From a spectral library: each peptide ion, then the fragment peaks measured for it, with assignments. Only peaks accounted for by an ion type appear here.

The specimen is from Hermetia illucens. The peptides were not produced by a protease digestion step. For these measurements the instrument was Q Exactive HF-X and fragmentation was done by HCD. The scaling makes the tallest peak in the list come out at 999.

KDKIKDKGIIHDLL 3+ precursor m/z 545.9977
132.102	629	y1
226.118	931	b2-H2O
227.102	309	b2-NH3
244.129	759	b2
245.186	330	y2
372.224	266	b3
467.296	298	b4-H2O
485.311	467	b4
497.277	378	y4
687.893	431	b12-NH3^2
696.405	999	b12^2
728.432	287	b6
754.445	263	y13^2
Confidence in the match: 99%

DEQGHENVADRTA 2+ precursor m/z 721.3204
101.071	468	imm(Q)
110.072	603	imm(H)
167.093	118	internal-GH-CO
191.103	107	y2
195.088	186	internal-GH
217.082	359	a2
245.077	359	b2
267.110	121	internal-HE
347.204	738	y3
430.159	100	b4
462.232	271	y4
506.743	632	y9^2
533.268	740	y5
535.255	338	y10^2
539.221	469	b10-H2O^2
549.202	140	b5-H2O
567.215	429	b5
590.279	315	y11-H2O^2
590.773	452	y11-NH3^2
599.286	238	y11^2
626.270	131	b11^2
632.340	286	y6
654.799	218	y12-H2O^2
663.809	121	y12^2
664.305	127	y12^2 M+1
668.276	109	b12-NH3^2
676.797	97	b12^2
696.257	251	b6
712.316	288	precursor-H2O^2
712.809	538	precursor-NH3^2
746.381	781	y7
810.299	177	b7
857.407	142	y8-H2O
875.422	999	y8
909.373	116	b8
980.413	105	b9
1012.483	268	y9
1069.503	601	y10
1095.429	101	b10
Confidence in the match: 99%

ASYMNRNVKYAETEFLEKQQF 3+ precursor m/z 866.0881
207.112	122	internal-YA-CO
231.097	133	internal-ET
235.108	163	internal-YA
257.125	120	internal-QQ
276.133	420	y2-H2O
277.116	360	y2-NH3
294.146	147	y2
304.131	269	b3-H2O
322.140	122	b3
378.167	173	internal-TEF
404.193	221	y3-H2O
405.180	153	y3-NH3
550.301	289	y4
605.297	327	b10-H2O^2
614.296	325	b10^2
649.825	206	b11^2
662.318	119	y5-NH3
723.322	142	b6
756.360	129	b13-NH3^2
775.400	131	y6-NH3
792.426	196	y6
829.387	120	b14^2
837.366	305	b7
908.438	422	a8
936.437	999	b8
939.503	202	y7
1015.478	114	b17-NH3^2
1023.982	145	b17^2
1064.532	536	b9
1143.051	109	b19-H2O^2
1143.559	204	b19-NH3^2
1169.578	155	y9
1227.590	129	b10
1298.625	132	b11
1369.664	110	y11
Confidence in the match: 99%